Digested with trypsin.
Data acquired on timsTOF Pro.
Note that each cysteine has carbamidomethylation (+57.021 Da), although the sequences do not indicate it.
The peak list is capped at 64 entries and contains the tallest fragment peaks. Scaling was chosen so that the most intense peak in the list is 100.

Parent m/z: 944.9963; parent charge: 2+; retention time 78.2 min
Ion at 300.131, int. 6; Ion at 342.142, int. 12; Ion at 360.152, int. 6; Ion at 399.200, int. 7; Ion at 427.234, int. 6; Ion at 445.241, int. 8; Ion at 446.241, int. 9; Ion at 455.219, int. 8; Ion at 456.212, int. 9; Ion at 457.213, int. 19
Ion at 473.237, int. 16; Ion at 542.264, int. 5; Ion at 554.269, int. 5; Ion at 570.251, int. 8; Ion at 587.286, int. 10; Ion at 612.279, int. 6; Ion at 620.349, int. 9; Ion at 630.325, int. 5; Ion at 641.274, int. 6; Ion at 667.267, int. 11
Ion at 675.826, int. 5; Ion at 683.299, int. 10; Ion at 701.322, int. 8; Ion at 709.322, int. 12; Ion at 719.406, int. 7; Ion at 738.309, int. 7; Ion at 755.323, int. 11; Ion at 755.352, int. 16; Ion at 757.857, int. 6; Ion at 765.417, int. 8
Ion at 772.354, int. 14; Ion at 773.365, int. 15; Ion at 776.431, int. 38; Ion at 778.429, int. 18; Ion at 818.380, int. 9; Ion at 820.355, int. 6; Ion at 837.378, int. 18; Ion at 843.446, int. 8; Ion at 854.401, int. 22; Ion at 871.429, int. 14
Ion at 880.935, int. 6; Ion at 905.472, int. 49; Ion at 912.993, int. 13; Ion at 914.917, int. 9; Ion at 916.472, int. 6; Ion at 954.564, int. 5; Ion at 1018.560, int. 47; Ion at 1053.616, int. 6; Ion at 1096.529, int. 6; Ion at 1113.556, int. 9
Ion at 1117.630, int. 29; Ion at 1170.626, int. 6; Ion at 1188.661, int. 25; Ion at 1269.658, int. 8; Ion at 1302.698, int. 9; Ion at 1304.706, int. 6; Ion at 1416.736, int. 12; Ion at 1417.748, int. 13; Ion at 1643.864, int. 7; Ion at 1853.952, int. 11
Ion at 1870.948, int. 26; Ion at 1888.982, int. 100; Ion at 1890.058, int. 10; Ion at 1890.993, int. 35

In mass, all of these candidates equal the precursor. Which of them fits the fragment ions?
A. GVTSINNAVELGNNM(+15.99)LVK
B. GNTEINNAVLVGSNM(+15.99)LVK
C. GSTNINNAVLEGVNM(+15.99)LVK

C, sequence GSTNINNAVLEGVNM(+15.99)LVK. Matched b and y ions per candidate: 3 for A, 3 for B and 20 for C.

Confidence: secure
Peak assignments: 300.131 -> int(NNA); 342.142 -> b4-H2O; 360.152 -> b4; 399.200 -> int(NNAV); 445.241 -> a5; 455.219 -> b5-H2O; 456.212 -> b5-NH3; 473.237 -> b5; 570.251 -> b6-NH3; 587.286 -> b6; 620.349 -> y5; 683.299 -> b7-H2O; 701.322 -> b7; 719.406 -> y6; 755.323 -> b8-NH3; 765.417 -> y14^2; 772.354 -> b8; 776.431 -> y7; 854.401 -> b9-NH3; 871.429 -> b9; 905.472 -> y8; 912.993 -> prec-CH4SO^2; 916.472 -> y17^2; 954.564 -> y9-CH4SO; 1018.560 -> y9; 1096.529 -> b11-NH3; 1113.556 -> b11; 1117.630 -> y10; 1188.661 -> y11; 1269.658 -> b13; 1302.698 -> y12; 1416.736 -> y13; 1417.748 -> y13 isotope; 1643.864 -> y15; 1888.982 -> prec